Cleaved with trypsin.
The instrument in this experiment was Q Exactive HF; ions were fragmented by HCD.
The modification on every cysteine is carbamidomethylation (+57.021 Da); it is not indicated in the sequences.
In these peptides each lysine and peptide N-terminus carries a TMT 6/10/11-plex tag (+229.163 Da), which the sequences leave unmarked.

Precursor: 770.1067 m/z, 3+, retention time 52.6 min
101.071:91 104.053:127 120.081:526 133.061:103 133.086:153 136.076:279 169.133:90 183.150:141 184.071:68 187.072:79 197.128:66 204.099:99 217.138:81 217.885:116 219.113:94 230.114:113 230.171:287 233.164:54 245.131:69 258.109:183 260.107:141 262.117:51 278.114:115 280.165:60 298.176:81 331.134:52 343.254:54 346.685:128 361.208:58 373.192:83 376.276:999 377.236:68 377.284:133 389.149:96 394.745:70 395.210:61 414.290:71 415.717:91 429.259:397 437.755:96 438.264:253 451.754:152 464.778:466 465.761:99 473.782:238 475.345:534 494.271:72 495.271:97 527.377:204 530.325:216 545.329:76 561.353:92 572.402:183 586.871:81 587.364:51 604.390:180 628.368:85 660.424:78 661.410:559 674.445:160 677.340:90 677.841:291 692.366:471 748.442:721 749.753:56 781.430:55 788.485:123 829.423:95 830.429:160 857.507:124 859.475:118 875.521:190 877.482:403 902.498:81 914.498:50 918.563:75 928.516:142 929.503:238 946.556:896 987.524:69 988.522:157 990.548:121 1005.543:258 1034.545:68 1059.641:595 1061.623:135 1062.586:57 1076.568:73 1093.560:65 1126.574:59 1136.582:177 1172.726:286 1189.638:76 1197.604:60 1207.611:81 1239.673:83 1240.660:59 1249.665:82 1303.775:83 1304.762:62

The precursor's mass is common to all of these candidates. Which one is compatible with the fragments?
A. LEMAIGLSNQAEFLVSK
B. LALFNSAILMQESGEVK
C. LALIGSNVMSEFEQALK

B
Matched b and y fragment ions: 2 for A, 19 for B and 4 for C.

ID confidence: 99%
Fragment annotation:
101.071,imm. Q
104.053,imm. M
120.081,imm. F
187.072,int(GE)
217.138,int(LM-CO)
230.114,int(QE-CO)
230.171,intact tag
245.131,int(LM)
258.109,int(QE)
260.107,int(MQ)
262.117,int(FN)
343.254,b1
373.192,int(LMQ)
376.276,y1
389.149,int(MQE)
414.290,b2
475.345,y2
494.271,y7-H2O++
527.377,b3
587.364,y3-NH3
604.390,y3
661.410,y4
674.445,b4
748.442,y5
788.485,b5
857.507,b6-H2O
859.475,y6-H2O
875.521,b6
877.482,y6
918.563,a7
946.556,b7
987.524,y7-H2O
988.522,y7-NH3
1005.543,y7
1059.641,b8
1136.582,y8
1172.726,b9
1249.665,y9
1303.775,b10